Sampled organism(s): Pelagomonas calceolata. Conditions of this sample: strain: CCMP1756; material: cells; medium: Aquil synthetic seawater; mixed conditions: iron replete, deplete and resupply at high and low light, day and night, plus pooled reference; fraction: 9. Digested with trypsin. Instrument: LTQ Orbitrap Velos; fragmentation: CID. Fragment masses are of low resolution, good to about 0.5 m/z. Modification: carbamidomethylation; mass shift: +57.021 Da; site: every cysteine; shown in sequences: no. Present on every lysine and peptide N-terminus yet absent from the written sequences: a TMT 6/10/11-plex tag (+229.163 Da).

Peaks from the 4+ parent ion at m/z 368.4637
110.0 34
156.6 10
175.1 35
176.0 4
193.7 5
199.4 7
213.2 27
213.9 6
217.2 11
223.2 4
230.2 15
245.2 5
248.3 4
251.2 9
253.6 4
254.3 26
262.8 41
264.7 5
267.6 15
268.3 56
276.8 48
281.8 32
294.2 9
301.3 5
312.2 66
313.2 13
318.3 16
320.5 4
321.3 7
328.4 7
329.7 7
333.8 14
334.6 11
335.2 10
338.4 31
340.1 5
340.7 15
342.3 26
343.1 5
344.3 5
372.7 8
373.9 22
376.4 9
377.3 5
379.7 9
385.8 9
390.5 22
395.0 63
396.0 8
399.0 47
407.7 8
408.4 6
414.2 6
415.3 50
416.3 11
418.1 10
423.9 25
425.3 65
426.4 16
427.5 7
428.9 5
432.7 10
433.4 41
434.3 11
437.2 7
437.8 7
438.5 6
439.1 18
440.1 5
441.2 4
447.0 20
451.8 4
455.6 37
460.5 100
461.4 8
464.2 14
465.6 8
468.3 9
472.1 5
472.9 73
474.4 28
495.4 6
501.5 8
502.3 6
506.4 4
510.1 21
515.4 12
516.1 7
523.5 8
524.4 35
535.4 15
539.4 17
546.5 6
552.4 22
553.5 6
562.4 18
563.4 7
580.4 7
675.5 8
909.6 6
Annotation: 175.1 (y1 +R) | 312.2 (y2 +H) | 156.6 (y2(2+)) | 425.3 (y3 +L) | 213.2 (y3(2+)) | 562.4 (y4 +H) | 281.8 (y4(2+)) | 675.5 (y5 +L) | 338.4 (y5(2+)) | 395.0 (y6(2+) +I) | 460.5 (y7(2+) +M) | 301.3 (b1 +A) | 415.3 (b2 +N) | 552.4 (b3 +H) | 276.8 (b3(2+)) | 342.3 (b4(2+) +M) | 399.0 (b5(2+) +I) | 909.6 (b6 +L) | 455.6 (b6(2+)) | 580.4 (b8(2+) +HL) | 294.2 (y2-H2O) | 535.4 (b3-NH3) | 110.0 (H immonium) | 416.3 (b2 M+1) | 426.4 (y3 M+1) | 553.5 (b3 M+1) | 563.4 (y4 M+1)
Proposed peptides:
1. ANHMILHLHR [99%]
Calculated mass: 1469.8241 Da
Explained intensity: 47%
Backbone bonds with an ion: 9 of 9
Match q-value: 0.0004
Residues whose order the peaks leave open: none